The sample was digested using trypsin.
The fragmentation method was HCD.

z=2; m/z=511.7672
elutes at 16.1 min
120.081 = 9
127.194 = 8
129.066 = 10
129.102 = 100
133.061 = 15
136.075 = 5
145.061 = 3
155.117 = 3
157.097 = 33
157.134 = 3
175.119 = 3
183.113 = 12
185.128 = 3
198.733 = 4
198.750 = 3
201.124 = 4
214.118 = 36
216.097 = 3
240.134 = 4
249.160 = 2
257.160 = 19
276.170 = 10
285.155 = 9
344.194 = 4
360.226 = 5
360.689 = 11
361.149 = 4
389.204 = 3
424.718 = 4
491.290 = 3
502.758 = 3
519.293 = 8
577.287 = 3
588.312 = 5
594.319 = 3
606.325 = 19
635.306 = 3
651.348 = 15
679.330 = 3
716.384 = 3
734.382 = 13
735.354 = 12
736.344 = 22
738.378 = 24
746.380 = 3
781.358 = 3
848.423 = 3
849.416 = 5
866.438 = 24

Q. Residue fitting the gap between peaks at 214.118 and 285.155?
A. Delta = 71.037; match: alanine (A) (residue mass 71.037).

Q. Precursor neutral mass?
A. 1021.520 Da. Working: subtract the proton mass 1.00728 from the m/z, then multiply by 2.

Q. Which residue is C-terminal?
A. Asparagine, symbol N.

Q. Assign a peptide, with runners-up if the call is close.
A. GVGASGSFKVN
Est. probability: 0.99

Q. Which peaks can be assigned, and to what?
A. 120.081 imm F, 129.066 int(GA), 129.102 a2, 133.061 y1, 145.061 int(SG), 157.097 b2, 214.118 b3, 216.097 int(GAS), 257.160 a4, 276.170 int(FK), 285.155 b4, 360.226 y3, 360.689 y7-H2O++, 424.718 y9-H2O++, 502.758 parent-H2O++, 594.319 y5, 651.348 y6, 738.378 y7, 848.423 y9-H2O, 849.416 y9-NH3, 866.438 y9